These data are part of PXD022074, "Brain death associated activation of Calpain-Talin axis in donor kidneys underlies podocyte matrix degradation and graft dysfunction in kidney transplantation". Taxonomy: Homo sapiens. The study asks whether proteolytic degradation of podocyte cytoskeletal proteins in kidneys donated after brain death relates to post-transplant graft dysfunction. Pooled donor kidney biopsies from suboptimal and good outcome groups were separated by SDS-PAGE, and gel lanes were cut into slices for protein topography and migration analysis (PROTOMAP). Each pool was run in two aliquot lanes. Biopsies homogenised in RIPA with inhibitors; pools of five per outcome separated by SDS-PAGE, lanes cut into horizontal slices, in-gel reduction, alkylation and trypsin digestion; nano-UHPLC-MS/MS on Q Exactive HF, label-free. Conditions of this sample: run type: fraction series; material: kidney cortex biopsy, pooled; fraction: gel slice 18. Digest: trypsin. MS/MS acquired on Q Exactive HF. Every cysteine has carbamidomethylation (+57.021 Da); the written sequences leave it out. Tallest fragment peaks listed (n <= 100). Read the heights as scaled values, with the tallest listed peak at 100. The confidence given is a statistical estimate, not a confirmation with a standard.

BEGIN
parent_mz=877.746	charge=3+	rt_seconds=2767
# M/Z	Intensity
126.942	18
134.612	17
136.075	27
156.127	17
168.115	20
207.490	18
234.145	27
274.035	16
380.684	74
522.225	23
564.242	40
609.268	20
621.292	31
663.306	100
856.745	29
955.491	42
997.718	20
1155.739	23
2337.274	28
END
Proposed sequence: (+42.01)-RSYDVPPPPM(+15.99)EPDHPFYSNISK, 0.35
Fragment assignments: y2 at 234.145, y8 at 955.491, b4 at 564.242, b5 at 663.306, b6++ at 380.684, int. PFYSN at 609.268, Y immonium at 136.075